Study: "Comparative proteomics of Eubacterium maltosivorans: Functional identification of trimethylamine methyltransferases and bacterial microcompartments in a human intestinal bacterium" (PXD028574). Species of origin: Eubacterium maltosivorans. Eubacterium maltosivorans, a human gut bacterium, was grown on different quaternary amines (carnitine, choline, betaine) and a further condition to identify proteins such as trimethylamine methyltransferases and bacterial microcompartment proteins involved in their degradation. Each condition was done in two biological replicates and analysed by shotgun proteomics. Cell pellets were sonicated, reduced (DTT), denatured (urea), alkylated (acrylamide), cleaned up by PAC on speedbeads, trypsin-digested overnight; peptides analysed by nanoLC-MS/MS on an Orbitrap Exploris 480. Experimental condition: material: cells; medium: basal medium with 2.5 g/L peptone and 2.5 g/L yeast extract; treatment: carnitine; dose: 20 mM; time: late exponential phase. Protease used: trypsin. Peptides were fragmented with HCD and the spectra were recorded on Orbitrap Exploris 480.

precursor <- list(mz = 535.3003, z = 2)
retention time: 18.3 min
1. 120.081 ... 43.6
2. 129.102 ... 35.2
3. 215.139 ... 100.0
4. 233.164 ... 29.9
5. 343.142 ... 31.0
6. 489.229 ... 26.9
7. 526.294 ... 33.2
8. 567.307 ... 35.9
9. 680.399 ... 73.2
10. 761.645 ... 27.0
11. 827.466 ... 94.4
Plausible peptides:
1) ELFIEYKK: 90%
Elemental formula: C52H80N10O14; Cleavages seen: 3 of 7; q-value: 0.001; Protein match: SigB/SigF/SigG family RNA polymerase sigma factor (CPZ25_016955, A0A4P9CE13); Precursor neutral mass: 1068.586 Da; Order not fixed by the main ion series: E1-L2, E5-K8
Marked peaks:
120.08	immonium F
129.10	y1-H2O
215.14	a2
526.29	precursor-H2O²⁺
567.31	y4
680.40	y5
827.47	y6